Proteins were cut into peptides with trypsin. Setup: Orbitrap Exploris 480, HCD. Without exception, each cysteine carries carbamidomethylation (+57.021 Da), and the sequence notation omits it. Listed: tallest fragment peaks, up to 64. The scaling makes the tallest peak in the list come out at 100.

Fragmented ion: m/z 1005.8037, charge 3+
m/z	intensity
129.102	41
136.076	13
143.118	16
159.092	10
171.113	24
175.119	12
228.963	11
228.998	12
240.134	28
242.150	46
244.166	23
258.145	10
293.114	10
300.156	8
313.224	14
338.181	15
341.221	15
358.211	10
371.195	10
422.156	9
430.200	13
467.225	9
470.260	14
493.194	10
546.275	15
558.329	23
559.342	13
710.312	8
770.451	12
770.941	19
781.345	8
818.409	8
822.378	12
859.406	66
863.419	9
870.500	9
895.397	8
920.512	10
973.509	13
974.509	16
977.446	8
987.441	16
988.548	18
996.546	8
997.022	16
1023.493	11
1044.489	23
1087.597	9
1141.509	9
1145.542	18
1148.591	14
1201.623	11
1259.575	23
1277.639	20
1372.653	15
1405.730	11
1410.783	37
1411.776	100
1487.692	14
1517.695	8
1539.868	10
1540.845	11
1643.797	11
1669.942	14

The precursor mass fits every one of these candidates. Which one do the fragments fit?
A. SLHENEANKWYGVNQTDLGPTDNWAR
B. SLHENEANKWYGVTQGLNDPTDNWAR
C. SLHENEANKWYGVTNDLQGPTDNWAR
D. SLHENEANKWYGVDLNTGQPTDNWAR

SLHENEANKWYGVDLNTGQPTDNWAR, option D.

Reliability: firm, 99%
Fragment annotation: 136.076 [imm. Y], 159.092 [imm. W], 175.119 [y1], 338.181 [b3], 430.200 [y7^2], 467.225 [b4], 546.275 [y4], 710.312 [b6], 781.345 [b7], 822.378 [b14^2], 859.406 [y7], 895.397 [b8], 977.446 [b17-H2O^2], 1023.493 [b9], 1044.489 [y9], 1145.542 [y10], 1259.575 [y11], 1372.653 [b11], 1487.692 [y13], 1643.797 [y15]